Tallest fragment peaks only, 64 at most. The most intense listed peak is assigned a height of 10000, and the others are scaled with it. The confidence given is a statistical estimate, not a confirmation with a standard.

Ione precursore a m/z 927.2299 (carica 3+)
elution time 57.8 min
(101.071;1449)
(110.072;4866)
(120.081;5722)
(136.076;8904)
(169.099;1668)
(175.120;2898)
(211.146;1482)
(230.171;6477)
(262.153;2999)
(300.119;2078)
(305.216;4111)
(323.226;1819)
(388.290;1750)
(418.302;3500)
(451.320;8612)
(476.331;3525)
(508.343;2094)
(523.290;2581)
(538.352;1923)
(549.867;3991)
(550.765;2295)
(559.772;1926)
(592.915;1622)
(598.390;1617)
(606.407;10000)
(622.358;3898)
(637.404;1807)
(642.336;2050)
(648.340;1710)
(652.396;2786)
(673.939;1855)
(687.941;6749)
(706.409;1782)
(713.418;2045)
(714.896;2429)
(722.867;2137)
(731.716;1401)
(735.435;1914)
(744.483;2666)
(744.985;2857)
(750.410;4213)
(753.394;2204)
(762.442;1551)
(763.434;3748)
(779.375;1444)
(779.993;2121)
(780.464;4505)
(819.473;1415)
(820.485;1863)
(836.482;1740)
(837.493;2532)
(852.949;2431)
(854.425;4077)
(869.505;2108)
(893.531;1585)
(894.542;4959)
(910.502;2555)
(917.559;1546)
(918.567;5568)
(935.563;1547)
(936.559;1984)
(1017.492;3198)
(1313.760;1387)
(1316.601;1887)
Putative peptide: [+304.2071]-K[+304.2071]LTFLYLANDVIQNSK[+304.2071], 99%
Mods: a TMTpro tag on the N-terminus, a TMTpro tag on K1 and a TMTpro tag on K16 | Molecular formula: C110[13C]21H214N24[15N]6O34 | Theoretical neutral mass: 2778.6465 Da | Error: +7.7 ppm | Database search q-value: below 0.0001 | Neutral mass: 2778.668 Da | Order not fixed by the main ion series: K1-T3, N9-D10
Marked peaks: y1 = 451.320; y2 = 538.352; y3 = 652.396; y4 = 780.464; y5 = 893.531; b3(2+) = 476.331; b4(2+) = 549.867; b5(2+) = 606.407; b6(2+) = 687.941; b7(2+) = 744.483; b8(2+) = 779.993; b10(2+) = 894.542; y4-H2O = 762.442; y4-NH3 = 763.434; b11-NH3(2+) = 935.563; imm(Q) = 101.071; imm(F) = 120.081; imm(Y) = 136.076; cleaved tag = 305.216; b7(2+) iso1 = 744.985
Further peaks fit a co-eluting peptide: [+304.2071]-FADDTYTESYISTIGVDFK[+304.2071] [z=3] - y2 = 598.390; y3 = 713.418; b5 = 854.425; y5 = 869.505; b6 = 1017.492

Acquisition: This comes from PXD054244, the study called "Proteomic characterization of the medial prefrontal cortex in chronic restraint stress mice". Biological source: Mus musculus. Proteins were cut into peptides with trypsin. Source instrument: Orbitrap Fusion Lumos.